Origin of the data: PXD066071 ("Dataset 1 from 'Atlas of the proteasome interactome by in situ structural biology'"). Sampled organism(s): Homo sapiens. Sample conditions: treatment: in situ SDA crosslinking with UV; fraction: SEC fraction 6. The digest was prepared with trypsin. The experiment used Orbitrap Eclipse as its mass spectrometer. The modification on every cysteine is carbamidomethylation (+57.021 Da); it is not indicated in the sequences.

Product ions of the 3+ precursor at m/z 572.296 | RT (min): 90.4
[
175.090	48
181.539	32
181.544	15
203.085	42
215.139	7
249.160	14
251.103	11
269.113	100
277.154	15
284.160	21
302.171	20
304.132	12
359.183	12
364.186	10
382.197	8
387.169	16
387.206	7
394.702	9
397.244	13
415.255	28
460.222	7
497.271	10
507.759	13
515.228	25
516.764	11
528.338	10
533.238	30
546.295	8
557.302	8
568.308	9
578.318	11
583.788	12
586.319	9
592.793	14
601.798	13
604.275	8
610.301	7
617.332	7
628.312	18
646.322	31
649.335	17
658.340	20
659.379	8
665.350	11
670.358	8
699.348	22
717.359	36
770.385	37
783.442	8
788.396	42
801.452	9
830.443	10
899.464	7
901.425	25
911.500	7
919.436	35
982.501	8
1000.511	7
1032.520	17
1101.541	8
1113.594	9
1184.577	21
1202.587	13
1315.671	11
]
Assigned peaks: 269.113 (y(2)), 382.197 (y(3)), 203.085 (b(2)), 304.132 (b(3)), 533.238 (b(6)), 646.322 (b(7)), 717.359 (b(8)), 788.396 (b(9)), 919.436 (b(10)), 1032.520 (b(11)), 251.103 (y(2)-H2O), 364.186 (y(3)-H2O), 578.318 (y(5)-H2O), 665.350 (y(6)-H2O), 387.169 (b(4)-H2O), 515.228 (b(6)-H2O), 628.312 (b(7)-H2O), 699.348 (b(8)-H2O), 770.385 (b(9)-H2O), 901.425 (b(10)-H2O), 1101.541 (b(12)-H2O), 1202.587 (b(13)-H2O), 1315.671 (b(14)-H2O), 175.090 (a(2)), 215.139 (internal TI), 249.160 (internal LY-CO), 277.154 (internal LY), 284.160 (internal LST-H2O), 302.171 (internal LST), 387.206 (internal IAAM), 415.255 (internal LSTI)
Top hit: AMTTGAIAAMLSTILYS, 99%
PTMs: none; Molecular formula: C75H127N17O24S2; Explained intensity: 67%; Cleavages seen: 10 of 16; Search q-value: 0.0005; Neutral mass: 1713.866 Da; Peptide ends: one end was not made by the enzyme; Stretches of unproven order: A1-M2, T4-A6, S12-I14, Y16-S17